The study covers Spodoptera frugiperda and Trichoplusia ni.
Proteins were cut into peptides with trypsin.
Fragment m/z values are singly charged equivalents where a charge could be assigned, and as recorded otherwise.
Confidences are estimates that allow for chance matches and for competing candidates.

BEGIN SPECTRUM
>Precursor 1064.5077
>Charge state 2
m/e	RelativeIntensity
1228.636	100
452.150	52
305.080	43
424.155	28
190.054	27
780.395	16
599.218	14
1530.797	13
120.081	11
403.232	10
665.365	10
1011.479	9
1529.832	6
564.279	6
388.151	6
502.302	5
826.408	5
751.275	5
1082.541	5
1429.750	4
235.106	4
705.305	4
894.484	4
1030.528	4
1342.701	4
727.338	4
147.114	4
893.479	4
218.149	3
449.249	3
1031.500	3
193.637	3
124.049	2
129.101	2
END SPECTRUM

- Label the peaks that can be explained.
  - 1228.64: y11
- 452.15: b3
- 305.08: b2
- 424.16: a3
- 190.05: b1
- 780.40: y7
- 599.22: b4
- 120.08: immonium F
- 403.23: y4
- 665.37: y6
- 564.28: internal-PTHID
- 388.15: b3-CH4SO
- 502.30: y5
- 1030.53: y9
- 727.34: internal-PTHIDY
- 147.11: y1
- 893.48: y8
- 218.15: y2
- 449.25: internal-IPTH
- 129.10: y1-H2O

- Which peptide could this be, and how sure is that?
  (ac)-M(ox)DFFTSIPTHIDYVGQAK, 99%